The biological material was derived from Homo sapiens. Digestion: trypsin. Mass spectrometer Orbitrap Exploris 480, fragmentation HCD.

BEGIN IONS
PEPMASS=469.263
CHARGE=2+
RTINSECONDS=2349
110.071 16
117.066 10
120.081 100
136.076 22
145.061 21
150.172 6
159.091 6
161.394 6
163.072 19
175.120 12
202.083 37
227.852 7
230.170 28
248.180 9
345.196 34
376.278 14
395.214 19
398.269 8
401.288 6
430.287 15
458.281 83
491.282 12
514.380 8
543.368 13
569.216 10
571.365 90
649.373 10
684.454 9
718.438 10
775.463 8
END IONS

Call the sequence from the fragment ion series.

With a charge of 2+, the precursor at m/z 469.263 amounts to 936.511 Da as a neutral molecule.

b ladder, starting at 1.007 for a proton, read from the N-terminus:
b1 345.196: +344.189 = D with the terminal +229.16
b2 458.281: +113.085 = L/I
b3 571.365: +113.084 = L/I
b4 718.438: +147.073 = F
b5 775.463: +57.025 = G
Last b -> MH+ - H2O (whole peptide): 144.05 = possibly G + S (order not shown)

The steps fix (+229.16)-DLLFG[gap 144.05], where a mass stands for residues that they leave open. L stands for leucine or isoleucine, which have the same mass.

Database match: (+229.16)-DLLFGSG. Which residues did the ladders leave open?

Gap 144.05 -> SG (144.053)
Peptide mass: 936.512 Da (calculated).

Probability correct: 0.95
What each peak is: y2 = 163.072; b1 = 345.196; b2 = 458.281; b3 = 571.365; b4 = 718.438; b5 = 775.463; y2-H2O = 145.061; y3-H2O = 202.083; a2 = 430.287; a3 = 543.368; imm. F = 120.081; cleaved tag = 230.170